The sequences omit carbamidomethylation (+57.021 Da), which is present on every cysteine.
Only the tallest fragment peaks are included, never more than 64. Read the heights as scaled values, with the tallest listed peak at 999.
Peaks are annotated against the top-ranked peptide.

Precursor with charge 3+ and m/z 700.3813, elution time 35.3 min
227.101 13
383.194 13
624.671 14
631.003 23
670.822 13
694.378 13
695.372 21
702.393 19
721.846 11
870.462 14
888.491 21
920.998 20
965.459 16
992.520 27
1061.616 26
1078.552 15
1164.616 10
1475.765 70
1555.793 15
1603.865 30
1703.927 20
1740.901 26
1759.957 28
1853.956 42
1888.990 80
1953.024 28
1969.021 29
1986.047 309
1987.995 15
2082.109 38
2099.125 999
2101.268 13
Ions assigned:
1061.616	y9
1475.765	y13
1603.865	y14 +K
1759.957	y16 +GV
1888.990	y17 +E
1986.047	y18 +P
1555.793	b14
870.462	b16++ +IA
1853.956	b17 +N
1953.024	b18 +V
1969.021	y18-NH3
694.378	prec-H2O+++
2099.125	prec
383.194	int PEGV
First choice: LPEGVKPAMDRDFVIANVK (confidence 0.99)
PTMs: none
Precursor mass error: -1.2 ppm
Matched intensity: 84%
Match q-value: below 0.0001
Protein match: Large ribosomal subunit protein bL25 (rplY, B8GZU9)
Position in protein: 165-183
Order not shown by the fragments: G4-V5, P7-D10, R11-V14, I15-A16

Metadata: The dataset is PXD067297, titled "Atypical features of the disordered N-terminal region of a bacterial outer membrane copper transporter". Sample origin: Caulobacter vibrioides NA1000. Conditions of this sample: strain: NA1000; medium: PYE. Protease: trypsin. Run on timsTOF Pro.